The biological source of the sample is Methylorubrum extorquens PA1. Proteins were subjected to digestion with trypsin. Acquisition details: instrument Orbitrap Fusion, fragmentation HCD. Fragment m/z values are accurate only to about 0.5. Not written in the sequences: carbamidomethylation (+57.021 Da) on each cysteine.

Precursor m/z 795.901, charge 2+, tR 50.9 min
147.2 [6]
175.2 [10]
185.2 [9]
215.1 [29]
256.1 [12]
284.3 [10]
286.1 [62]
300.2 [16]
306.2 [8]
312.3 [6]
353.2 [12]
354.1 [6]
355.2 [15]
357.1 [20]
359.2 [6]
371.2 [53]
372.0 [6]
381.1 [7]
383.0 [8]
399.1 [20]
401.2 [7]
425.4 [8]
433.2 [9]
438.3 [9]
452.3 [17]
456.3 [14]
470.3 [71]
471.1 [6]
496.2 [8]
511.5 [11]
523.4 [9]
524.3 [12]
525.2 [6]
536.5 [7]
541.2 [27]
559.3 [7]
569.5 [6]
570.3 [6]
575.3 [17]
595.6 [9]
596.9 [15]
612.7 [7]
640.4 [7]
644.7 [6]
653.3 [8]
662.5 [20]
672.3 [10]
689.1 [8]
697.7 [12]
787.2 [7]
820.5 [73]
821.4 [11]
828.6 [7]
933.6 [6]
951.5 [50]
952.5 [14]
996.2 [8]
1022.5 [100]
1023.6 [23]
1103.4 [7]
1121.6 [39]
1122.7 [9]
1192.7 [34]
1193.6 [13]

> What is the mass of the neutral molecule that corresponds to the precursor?
1589.787 Da, i.e. (m/z − 1.00728) × 2.

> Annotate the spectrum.
147.2 [y1], 438.3 [y4], 575.3 [y5], 662.5 [y6], 820.5 [y8], 951.5 [y9], 1022.5 [y10], 1121.6 [y11], 1192.7 [y12], 653.3 [y13^2], 689.1 [y14^2], 215.1 [b2], 286.1 [b3], 399.1 [b4], 470.3 [b5], 569.5 [b6], 640.4 [b7], 828.6 [b9], 933.6 [y9-H2O], 452.3 [b5-H2O], 371.2 [a4], 596.9 [y12^2 or b13-H2O^2], 471.1 [b5 13C], 821.4 [y8 13C], 952.5 [y9 13C], 1023.6 [y10 13C], 1122.7 [y11 13C], 1193.6 [y12 13C]

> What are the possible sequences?
VDALAVAMGTSHGAYK (99%)

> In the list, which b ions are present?
b2, b3, b4, b5, b6, b7 and b9.

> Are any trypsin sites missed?
Zero missed sites.

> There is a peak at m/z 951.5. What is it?
The ion y9 accounts for m/z 951.5: the last 9 residues (MGTSHGAYK), charge 1+.